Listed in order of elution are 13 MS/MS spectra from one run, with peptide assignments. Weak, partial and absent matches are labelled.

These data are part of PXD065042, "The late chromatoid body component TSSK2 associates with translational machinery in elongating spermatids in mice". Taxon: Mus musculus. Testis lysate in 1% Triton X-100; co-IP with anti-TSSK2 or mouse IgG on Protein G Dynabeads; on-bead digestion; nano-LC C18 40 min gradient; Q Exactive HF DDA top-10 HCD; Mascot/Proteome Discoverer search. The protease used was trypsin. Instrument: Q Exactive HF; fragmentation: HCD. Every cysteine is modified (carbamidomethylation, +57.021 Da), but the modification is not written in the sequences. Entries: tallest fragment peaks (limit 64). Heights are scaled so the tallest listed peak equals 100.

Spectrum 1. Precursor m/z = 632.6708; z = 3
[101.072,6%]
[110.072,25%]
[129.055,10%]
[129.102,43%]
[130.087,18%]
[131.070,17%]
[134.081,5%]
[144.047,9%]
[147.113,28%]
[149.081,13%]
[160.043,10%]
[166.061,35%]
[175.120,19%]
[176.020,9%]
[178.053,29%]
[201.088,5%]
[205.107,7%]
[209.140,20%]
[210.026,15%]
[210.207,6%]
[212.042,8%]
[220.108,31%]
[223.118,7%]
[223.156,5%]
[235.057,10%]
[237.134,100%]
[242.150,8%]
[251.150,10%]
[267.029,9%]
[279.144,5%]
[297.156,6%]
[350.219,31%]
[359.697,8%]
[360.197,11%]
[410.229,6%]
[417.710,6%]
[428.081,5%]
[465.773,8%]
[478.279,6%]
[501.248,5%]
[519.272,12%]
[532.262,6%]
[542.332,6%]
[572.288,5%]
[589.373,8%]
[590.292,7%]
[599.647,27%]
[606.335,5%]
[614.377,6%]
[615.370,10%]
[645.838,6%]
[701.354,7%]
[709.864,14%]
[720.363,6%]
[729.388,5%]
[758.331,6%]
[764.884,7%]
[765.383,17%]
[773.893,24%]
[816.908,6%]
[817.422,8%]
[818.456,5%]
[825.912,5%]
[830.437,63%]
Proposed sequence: VHLQQSGSELRSPGSSVK [90%]
Bonds covered: 8 of 17; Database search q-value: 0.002; Source protein: Immunoglobulin heavy variable V15-2 (Ighv15-2, A0A0A6YX72); Observed mass: 1894.991 Da
Matched peaks: {"237.134": "b2", "830.437": "y16^2", "129.102": "y1-18", "350.219": "b3", "147.113": "y1", "599.647": "y17^3", "110.072": "H immonium", "773.893": "y15^2", "209.140": "a2", "130.087": "y1-17", "765.383": "y15-17^2", "709.864": "y14^2", "251.150": "int HL", "465.773": "y9^2", "242.150": "int LQ", "764.884": "y15-18^2", "816.908": "b16-18^2", "478.279": "b4", "645.838": "y13^2", "101.072": "Q immonium", "606.335": "b5", "223.156": "int HL-28", "825.912": "b16^2"}

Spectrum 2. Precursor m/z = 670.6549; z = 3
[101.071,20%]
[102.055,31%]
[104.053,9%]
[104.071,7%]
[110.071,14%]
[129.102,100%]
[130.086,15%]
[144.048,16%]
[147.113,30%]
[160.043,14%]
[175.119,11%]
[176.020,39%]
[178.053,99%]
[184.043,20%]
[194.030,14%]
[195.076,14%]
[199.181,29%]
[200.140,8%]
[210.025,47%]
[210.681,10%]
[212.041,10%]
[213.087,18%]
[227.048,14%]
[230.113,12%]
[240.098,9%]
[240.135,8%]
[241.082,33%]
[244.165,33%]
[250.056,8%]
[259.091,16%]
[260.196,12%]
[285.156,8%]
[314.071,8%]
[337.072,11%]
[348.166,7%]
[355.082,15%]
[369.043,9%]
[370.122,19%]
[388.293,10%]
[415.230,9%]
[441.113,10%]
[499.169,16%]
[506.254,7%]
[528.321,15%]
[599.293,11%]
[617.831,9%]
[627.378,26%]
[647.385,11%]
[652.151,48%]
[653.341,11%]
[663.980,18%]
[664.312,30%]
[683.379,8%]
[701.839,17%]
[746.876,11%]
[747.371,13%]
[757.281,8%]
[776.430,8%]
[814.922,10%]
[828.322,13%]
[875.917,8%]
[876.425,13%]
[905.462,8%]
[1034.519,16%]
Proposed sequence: QEEEMQAKEEEMQKIK selected as M+2 [99%]
Bonds covered: 9 of 15; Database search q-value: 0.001; Source protein: Myosin-11 (Myh11, Q69ZX3); Observed mass: 2008.943 Da (M+2 peak)
Matched peaks: {"129.102": "y1-18", "241.082": "b2-17", "102.055": "E immonium", "664.312": "p-17^3", "147.113": "y1", "101.071": "a1", "370.122": "b3-17", "663.980": "p-18^3", "1034.519": "y8", "499.169": "b4-17", "130.086": "y1-17", "876.425": "y14^2 isotope", "828.322": "b7-18", "747.371": "y12^2 isotope", "260.196": "y2", "230.113": "a2", "647.385": "y5", "746.876": "y12^2", "388.293": "y3", "240.098": "b2-18", "104.053": "M immonium", "905.462": "y7", "757.281": "b6-18", "776.430": "y6", "875.917": "y14^2"}

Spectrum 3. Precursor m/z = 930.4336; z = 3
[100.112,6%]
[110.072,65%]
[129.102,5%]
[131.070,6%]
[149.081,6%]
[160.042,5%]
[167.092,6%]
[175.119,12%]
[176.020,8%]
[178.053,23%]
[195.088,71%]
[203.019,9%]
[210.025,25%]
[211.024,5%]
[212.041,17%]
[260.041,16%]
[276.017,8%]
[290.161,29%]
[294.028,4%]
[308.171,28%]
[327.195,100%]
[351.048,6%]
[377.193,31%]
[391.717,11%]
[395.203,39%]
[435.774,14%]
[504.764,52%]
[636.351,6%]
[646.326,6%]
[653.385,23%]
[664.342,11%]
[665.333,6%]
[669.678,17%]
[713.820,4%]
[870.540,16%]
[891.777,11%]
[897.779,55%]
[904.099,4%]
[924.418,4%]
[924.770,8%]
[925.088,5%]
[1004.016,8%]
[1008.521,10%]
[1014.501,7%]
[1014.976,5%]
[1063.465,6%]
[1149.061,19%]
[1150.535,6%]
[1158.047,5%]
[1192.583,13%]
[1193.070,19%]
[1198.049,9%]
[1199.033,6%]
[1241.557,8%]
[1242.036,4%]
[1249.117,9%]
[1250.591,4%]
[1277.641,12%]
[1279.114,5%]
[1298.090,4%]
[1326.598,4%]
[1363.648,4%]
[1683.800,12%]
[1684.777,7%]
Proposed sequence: HGLSPATPIQGCSGPPGS[Phospho]PEEPPRQR [85%]
Bonds covered: 10 of 25; Source protein: Testis-specific serine kinase substrate (Tsks, O54887); Observed mass: 2788.279 Da
Matched peaks: {"327.195": "y5^2", "195.088": "b2", "110.072": "H immonium", "897.779": "p-98^3", "504.764": "y8^2", "395.203": "b4", "377.193": "b4-18", "290.161": "b3-18", "308.171": "b3", "653.385": "y5", "1149.061": "y22-98^2", "1192.583": "y23-98^2", "1277.641": "y25-98^2", "175.119": "y1", "1683.800": "b18-98", "391.717": "y6^2", "664.342": "b7", "1008.521": "y8", "1198.049": "y22^2", "1249.117": "y24-98^2", "1241.557": "y23^2", "1014.501": "y19-98^2", "167.092": "a2", "646.326": "b7-18", "1063.465": "y19^2", "636.351": "y5-17", "1326.598": "y25^2", "924.418": "p-18^3", "1363.648": "b14", "713.820": "y12^2", "1298.090": "y24^2"}

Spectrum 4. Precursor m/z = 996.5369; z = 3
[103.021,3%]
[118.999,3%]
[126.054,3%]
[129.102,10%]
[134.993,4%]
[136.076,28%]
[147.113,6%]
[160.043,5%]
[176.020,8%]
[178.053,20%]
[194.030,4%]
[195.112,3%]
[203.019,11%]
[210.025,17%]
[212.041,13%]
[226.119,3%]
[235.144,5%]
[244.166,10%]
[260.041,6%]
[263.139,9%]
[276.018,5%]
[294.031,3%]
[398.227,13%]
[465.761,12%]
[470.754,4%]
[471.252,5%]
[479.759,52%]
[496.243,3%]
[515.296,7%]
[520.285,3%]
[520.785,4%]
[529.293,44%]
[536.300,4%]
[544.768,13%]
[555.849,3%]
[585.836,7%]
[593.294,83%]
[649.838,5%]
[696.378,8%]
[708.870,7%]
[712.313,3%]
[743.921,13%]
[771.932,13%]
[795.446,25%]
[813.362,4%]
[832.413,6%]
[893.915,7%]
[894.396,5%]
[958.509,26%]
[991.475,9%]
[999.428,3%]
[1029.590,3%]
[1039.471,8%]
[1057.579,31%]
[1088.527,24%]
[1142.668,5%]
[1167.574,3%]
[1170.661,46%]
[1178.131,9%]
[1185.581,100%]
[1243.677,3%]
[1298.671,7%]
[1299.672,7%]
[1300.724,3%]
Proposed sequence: unknown
Observed mass: 2986.589 Da

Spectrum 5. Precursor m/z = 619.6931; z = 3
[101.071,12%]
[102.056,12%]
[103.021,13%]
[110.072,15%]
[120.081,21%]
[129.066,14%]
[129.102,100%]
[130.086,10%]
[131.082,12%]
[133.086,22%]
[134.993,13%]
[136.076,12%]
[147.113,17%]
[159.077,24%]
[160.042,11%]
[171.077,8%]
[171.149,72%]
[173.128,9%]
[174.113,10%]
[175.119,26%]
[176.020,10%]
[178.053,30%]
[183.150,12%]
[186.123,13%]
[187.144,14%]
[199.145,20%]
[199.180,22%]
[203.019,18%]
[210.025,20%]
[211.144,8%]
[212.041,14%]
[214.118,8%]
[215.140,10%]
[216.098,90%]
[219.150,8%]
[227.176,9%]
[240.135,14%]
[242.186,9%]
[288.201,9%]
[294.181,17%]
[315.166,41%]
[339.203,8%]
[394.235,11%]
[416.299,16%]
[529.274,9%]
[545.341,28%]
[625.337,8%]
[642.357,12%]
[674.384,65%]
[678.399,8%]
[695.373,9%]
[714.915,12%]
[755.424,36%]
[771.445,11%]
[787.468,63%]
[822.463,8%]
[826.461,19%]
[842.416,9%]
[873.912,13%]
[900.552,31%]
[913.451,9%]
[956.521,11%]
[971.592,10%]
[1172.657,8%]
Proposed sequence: TNVLKQNSALLEEKLR selected as M+1 [99%]
Bonds covered: 12 of 15; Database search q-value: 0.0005; Source protein: Testis-specific serine kinase substrate (Tsks, O54887); Observed mass: 1856.057 Da (M+1 peak)
Matched peaks: {"216.098": "b2", "674.384": "y5", "787.468": "y6", "315.166": "b3", "900.552": "y7", "545.341": "y4", "175.119": "y1", "416.299": "y3", "642.357": "y11-17^2", "101.071": "Q immonium", "102.056": "E immonium", "714.915": "y12^2", "956.521": "b9", "394.235": "y6^2", "971.592": "y8", "288.201": "y2", "1172.657": "y10"}

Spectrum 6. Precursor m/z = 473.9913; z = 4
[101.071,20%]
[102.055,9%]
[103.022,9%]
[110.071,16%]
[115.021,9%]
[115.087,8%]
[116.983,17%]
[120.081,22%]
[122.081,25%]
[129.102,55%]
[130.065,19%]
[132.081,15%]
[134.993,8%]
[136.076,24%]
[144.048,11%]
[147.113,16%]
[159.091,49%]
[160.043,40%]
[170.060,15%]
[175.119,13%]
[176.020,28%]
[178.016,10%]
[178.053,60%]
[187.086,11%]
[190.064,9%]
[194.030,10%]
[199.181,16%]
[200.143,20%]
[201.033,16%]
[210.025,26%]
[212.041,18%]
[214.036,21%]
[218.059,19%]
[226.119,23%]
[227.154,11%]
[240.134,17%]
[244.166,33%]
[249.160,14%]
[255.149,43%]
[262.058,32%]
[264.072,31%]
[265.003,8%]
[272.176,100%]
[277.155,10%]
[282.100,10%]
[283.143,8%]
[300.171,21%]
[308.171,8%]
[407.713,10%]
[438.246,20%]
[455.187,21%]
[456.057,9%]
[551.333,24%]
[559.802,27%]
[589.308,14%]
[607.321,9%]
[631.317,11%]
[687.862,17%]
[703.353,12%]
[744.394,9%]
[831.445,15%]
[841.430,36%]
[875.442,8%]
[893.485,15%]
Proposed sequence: GCWILYEKPHFQGQK selected as M+2 [95%]
Bonds covered: 7 of 14; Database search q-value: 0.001; Source protein: Beta/gamma crystallin domain-containing protein 3 (Crybg3, Q80W49); Observed mass: 1891.936 Da (M+2 peak)
Matched peaks: {"129.102": "y1-18", "159.091": "W immonium", "841.430": "y7", "136.076": "Y immonium", "120.081": "F immonium", "101.071": "Q immonium", "218.059": "b2", "687.862": "y11^2", "110.071": "H immonium", "147.113": "y1", "631.317": "y10^2", "190.064": "a2", "102.055": "E immonium", "607.321": "y5", "744.394": "y12^2"}

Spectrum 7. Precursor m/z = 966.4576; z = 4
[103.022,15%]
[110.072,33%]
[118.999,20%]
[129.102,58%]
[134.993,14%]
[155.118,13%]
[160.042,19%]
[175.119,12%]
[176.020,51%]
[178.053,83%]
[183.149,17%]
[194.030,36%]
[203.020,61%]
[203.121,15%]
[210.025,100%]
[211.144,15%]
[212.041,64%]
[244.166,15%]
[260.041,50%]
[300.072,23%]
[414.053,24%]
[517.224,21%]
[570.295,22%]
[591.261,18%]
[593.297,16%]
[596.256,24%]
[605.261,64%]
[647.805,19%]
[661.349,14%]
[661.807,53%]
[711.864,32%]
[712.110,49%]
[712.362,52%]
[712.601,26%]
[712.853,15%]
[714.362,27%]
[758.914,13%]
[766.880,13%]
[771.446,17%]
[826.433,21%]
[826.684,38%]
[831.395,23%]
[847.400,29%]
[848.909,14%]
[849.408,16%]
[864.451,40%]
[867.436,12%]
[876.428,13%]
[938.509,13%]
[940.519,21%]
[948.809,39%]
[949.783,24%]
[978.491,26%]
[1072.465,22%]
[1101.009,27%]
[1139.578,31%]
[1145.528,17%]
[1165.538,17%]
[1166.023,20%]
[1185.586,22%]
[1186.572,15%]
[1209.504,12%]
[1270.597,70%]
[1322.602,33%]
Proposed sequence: MCSLHDQLSHLPLEGSTGAMGGGSNGGAPPKRGSPGSEQ selected as M+1 [60%]
Observed mass: 3861.801 Da (M+1 peak)
Matched peaks: {"1270.597": "y28^2", "605.261": "b10^2", "661.807": "b11^2", "110.072": "H immonium", "1322.602": "b11", "1139.578": "y11", "847.400": "y28^3", "1101.009": "y25^2", "596.256": "b10-18^2", "831.395": "b14^2", "1072.465": "b9", "570.295": "y11^2", "517.224": "y5", "1165.538": "y26^2", "849.408": "y19^2 isotope", "848.909": "y19^2", "766.880": "b13^2", "1209.504": "b10"}

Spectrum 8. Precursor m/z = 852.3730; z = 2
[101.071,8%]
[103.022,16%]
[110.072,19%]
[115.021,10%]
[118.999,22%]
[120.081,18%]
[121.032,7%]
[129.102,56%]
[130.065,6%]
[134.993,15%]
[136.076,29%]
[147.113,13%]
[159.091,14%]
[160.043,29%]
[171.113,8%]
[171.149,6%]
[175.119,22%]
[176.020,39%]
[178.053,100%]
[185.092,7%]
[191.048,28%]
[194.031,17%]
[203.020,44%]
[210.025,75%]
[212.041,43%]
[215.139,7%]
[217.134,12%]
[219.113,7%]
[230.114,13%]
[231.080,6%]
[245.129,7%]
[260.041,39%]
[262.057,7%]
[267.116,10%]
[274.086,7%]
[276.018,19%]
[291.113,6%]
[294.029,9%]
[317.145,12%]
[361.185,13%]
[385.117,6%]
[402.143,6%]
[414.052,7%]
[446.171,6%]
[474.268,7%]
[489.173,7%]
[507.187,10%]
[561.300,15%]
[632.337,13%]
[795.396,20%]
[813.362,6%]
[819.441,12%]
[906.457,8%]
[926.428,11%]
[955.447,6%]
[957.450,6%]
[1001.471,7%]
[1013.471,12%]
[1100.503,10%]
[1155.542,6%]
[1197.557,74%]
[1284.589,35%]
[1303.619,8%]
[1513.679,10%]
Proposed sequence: [Carbamyl]-M[Oxidation]TQSPSSMYASLGER [90%]
Bonds covered: 11 of 14; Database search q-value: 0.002; Observed mass: 1702.731 Da
Matched peaks: {"1197.557": "y11", "1284.589": "y12", "136.076": "Y immonium", "191.048": "b1", "175.119": "y1", "795.396": "y7", "561.300": "y5", "361.185": "y3", "632.337": "y6", "317.145": "int TQS", "1013.471": "y9", "507.187": "b4", "1100.503": "y10", "101.071": "Q immonium", "274.086": "b2-18", "474.268": "y4", "489.173": "b4-18", "402.143": "b3-18"}

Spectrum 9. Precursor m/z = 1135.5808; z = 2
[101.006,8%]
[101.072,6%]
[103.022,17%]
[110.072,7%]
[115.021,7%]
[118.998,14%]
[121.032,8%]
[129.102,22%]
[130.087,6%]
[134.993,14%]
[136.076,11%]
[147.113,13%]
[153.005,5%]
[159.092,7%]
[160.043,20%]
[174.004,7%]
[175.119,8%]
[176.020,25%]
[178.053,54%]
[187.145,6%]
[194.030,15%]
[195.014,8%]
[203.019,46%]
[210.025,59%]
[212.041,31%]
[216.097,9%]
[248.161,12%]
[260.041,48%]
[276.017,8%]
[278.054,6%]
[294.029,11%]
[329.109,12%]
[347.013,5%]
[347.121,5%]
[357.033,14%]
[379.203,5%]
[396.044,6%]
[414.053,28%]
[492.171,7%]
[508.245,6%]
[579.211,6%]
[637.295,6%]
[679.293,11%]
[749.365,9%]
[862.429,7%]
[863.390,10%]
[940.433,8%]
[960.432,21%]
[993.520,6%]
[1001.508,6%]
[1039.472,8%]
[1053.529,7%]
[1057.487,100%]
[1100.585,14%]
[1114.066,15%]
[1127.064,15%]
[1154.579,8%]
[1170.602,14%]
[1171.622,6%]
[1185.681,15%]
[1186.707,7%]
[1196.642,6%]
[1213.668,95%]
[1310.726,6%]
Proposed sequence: [Carbamyl]-GSVRAPQVYVLPPPEEEMTK [30%]
Observed mass: 2269.147 Da
Matched peaks: {"1057.487": "y9", "1213.668": "b11", "129.102": "y1-18", "960.432": "y8", "1127.064": "p-17^2", "1185.681": "a11", "1100.585": "b10", "147.113": "y1", "248.161": "y2", "679.293": "int PPPEEE", "136.076": "Y immonium", "863.390": "y7", "1039.472": "y9-18", "1053.529": "b19-18^2", "1310.726": "b12", "1196.642": "b11-17", "101.072": "Q immonium", "508.245": "y4", "1001.508": "b9", "130.087": "y1-17", "637.295": "y5", "379.203": "y3"}

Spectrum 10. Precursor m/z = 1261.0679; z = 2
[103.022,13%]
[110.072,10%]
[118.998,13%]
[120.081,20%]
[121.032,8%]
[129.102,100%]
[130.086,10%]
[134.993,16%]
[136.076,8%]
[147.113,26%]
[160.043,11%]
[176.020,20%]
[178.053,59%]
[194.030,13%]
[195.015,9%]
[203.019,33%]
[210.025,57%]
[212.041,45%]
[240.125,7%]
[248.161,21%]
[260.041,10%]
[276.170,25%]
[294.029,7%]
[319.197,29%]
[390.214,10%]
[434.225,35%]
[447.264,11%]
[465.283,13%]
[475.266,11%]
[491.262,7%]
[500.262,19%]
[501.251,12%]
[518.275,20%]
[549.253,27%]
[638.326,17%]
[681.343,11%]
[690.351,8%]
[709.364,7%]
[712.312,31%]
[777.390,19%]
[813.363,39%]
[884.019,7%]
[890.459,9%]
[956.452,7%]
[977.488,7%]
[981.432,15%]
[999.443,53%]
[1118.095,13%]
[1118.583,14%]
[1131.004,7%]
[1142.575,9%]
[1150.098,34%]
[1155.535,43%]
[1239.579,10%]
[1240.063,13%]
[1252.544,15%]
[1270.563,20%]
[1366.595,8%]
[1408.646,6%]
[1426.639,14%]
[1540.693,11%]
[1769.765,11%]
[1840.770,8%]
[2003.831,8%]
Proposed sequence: [Carbamyl]-AFKQYANDNGVDGVWTYDDATK [75%]; else AFK[Carbamyl]QYANDNGVDGVWTYDDATK [10%]
Positional isomers that this scan does not fully resolve.
Source protein: Immunoglobulin G-binding protein G (spg, P06654); Observed mass: 2520.121 Da
Matched peaks for the leading candidate: {"129.102": "y1-18", "999.443": "y8", "1155.535": "y10", "813.363": "y7", "434.225": "y4", "712.312": "y6", "319.197": "y3", "549.253": "y5", "147.113": "y1", "276.170": "int FK", "248.161": "y2", "518.275": "b4", "120.081": "F immonium", "1270.563": "y11", "500.262": "b4-18", "1252.544": "p-17^2", "981.432": "b8", "1426.639": "y13", "501.251": "b4-17", "681.343": "b5", "1769.765": "y16", "1540.693": "y14", "390.214": "b3", "130.086": "y1-17", "136.076": "Y immonium", "1366.595": "b12", "491.262": "int KQYA", "1408.646": "y13-18"}

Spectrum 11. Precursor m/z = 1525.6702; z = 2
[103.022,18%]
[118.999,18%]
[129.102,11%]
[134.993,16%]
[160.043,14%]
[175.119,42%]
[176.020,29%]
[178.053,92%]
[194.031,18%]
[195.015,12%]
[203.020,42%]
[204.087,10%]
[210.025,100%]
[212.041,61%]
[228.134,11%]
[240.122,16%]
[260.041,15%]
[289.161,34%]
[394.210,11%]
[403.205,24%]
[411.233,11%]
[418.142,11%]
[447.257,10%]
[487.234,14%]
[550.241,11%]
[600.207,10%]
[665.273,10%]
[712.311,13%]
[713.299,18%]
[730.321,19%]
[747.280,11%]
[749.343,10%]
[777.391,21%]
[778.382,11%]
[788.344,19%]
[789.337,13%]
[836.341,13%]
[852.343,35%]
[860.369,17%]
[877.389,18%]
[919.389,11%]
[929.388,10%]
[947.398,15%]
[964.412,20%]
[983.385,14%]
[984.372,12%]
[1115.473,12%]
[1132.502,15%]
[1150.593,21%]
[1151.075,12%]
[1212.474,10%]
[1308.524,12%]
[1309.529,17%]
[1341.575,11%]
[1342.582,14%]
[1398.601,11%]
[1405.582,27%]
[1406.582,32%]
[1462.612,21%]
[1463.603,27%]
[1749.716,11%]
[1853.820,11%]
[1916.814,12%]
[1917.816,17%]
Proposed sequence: GAINMGDAFSPAPAGTQGPPPMMGMNM[Oxidation]NNR selected as M+2 [55%]; else GAINMGDAFSPAPAGTQ[Deamidated]GPPPMMGMNM[Oxidation]NNR selected as M+1 [25%]; else GAINMGDAFSPAPAGTQGPPPMMGMN[Deamidated]M[Oxidation]NNR selected as M+1 [5%]
Either deamidation, or the instrument picked a heavier isotope.
Source protein: Paraspeckle component 1 (Pspc1, Q8R326); Observed mass: 3049.326 Da (M+2 peak)
Matched peaks for the leading candidate: {"175.119": "y1", "852.343": "y7", "289.161": "y2", "1406.582": "y12 isotope", "1405.582": "y12", "1463.603": "y13 isotope", "403.205": "y3", "1462.612": "y13", "964.412": "b10", "788.344": "y7-64", "730.321": "b8", "713.299": "b8-17", "877.389": "b9", "1309.529": "y11 isotope", "1917.816": "y18 isotope", "860.369": "b9-17", "947.398": "b10-17", "1132.502": "b12", "983.385": "y8", "487.234": "b5", "712.311": "b8-18", "1308.524": "y11", "1916.814": "y18", "1115.473": "b12-17", "919.389": "y8-64", "550.241": "y4", "394.210": "int PAPAG", "418.142": "int NMGD", "1398.601": "y13-64"}

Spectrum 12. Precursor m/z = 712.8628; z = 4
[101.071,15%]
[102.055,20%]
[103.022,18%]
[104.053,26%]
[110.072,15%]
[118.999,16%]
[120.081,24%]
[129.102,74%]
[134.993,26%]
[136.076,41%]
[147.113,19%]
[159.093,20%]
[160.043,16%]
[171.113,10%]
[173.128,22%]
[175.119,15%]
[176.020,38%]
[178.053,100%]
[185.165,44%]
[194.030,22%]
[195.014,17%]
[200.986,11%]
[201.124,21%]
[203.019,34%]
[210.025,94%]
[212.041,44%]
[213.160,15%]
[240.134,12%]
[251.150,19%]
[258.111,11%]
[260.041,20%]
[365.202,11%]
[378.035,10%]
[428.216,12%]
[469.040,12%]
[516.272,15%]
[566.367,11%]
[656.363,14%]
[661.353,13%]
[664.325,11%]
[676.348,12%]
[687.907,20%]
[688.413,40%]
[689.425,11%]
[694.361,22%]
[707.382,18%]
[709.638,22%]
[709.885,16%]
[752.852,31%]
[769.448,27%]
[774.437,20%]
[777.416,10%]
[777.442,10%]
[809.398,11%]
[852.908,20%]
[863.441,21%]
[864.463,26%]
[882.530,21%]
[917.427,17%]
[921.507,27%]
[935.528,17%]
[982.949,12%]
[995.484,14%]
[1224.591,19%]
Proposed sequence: LGEEKVILMESLCQQSDKLEHFGR selected as M+2 [90%]
Bonds covered: 10 of 23; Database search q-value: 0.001; Source protein: Cytospin-A (Specc1l, Q2KN98); Observed mass: 2847.422 Da (M+2 peak)
Matched peaks: {"752.852": "y12^2", "769.448": "b7", "104.053": "M immonium", "120.081": "F immonium", "882.530": "b8", "852.908": "y14^2", "102.055": "E immonium", "917.427": "y15^2", "101.071": "Q immonium", "516.272": "y4", "175.119": "y1", "110.072": "H immonium", "656.363": "b6", "982.949": "y16^2", "664.325": "y11-17^2", "809.398": "y13^2", "171.113": "b2"}

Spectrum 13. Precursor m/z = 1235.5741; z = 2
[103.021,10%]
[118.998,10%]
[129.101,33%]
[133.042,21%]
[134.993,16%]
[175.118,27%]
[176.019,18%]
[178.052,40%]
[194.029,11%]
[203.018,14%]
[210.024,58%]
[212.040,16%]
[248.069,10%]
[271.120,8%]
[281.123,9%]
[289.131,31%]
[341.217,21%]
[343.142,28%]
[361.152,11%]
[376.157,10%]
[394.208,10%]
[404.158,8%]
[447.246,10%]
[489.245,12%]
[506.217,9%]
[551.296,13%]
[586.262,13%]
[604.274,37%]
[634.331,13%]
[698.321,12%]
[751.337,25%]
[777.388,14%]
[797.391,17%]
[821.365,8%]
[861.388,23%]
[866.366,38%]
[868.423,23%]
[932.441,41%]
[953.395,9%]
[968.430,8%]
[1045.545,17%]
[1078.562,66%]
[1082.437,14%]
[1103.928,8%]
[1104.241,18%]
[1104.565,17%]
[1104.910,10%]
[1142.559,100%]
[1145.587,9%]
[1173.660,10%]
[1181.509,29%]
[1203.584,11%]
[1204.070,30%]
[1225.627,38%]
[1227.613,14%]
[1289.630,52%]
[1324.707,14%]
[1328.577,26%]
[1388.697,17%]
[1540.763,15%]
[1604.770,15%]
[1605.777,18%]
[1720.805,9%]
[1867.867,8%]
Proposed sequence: LSCKDFDSEVFPIAYM[Oxidation]SW[Trp->Kynurenin]VR [85%]
Bonds covered: 13 of 19; Source protein: Immunoglobulin heavy variable V15-2 (Ighv15-2, A0A0A6YX72); Observed mass: 2469.134 Da
Matched peaks: {"1142.559": "y9", "1078.562": "y9-64", "1289.630": "y10", "1225.627": "y10-64", "866.366": "b7", "604.274": "b5", "289.131": "int CK", "1181.509": "b10", "343.142": "b3-18", "175.118": "y1", "1328.577": "b11", "751.337": "b6", "861.388": "y6", "868.423": "y7-64", "133.042": "C(cam) immonium", "1605.777": "y13 isotope", "1388.697": "y11", "797.391": "y6-64", "1604.770": "y13", "1540.763": "y13-64", "1082.437": "b9", "634.331": "y5-64", "551.296": "y4", "586.262": "b5-18", "698.321": "y5", "489.245": "b4", "361.152": "b3", "248.069": "int SC", "953.395": "b8", "404.158": "int CKD"}